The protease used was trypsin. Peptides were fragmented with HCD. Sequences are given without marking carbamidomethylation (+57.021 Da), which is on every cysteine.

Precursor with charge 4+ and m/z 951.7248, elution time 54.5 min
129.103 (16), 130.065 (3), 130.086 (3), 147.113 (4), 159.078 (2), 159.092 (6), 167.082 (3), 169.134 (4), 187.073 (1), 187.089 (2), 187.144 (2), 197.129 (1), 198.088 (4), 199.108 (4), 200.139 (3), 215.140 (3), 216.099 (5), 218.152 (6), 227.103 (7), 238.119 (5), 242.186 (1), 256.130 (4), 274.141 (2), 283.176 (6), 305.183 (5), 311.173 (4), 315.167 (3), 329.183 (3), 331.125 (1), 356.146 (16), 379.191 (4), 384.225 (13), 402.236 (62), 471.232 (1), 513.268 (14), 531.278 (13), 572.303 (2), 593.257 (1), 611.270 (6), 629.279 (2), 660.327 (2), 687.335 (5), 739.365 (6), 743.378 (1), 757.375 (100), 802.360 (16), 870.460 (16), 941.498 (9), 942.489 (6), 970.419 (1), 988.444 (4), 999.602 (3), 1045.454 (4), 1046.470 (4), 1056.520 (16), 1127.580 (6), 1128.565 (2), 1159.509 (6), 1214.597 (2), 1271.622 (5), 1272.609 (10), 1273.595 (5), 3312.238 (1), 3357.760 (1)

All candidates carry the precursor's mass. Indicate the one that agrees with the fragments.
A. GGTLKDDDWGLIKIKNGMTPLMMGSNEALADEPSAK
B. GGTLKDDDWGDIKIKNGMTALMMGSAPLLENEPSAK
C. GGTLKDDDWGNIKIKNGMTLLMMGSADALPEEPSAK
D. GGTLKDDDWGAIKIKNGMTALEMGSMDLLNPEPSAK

The peptide is GGTLKDDDWGNIKIKNGMTLLMMGSADALPEEPSAK (C). b and y ions matched in the spectrum: 14 for A, 12 for B, 23 for C and 13 for D.

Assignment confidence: 99%
Peak labels: 757.375: y7, 402.236: y4, 129.103: y1-H2O, 356.146: int PEE, 802.360: b8, 1056.520: y10, 870.460: y8, 513.268: y5-H2O, 531.278: y5, 384.225: y4-H2O, 1272.609: b12, 941.498: y9, 227.103: int PE, 1127.580: y11, 1159.509: b11, 218.152: y2, 159.092: imm. W, 739.365: y7-H2O, 611.270: int PEEPSA, 305.183: y3, 238.119: int PSA-H2O, 1271.622: y13, 216.099: b3, 687.335: b7, 198.088: b3-H2O, 147.113: y1, 199.108: int PE-CO, 988.444: b9, 256.130: int PSA, 1045.454: b10, 311.173: b4-H2O, 379.191: y7^2, 329.183: b4, 130.086: y1-NH3, 200.139: y2-H2O, 215.140: int TL, 187.144: int TL-CO, 1214.597: y12, 159.078: int GT, 660.327: y6, 572.303: b6, 187.073: int AD, 197.129: int TL-H2O, 970.419: b9-H2O, 331.125: int GSAD, 242.186: int LK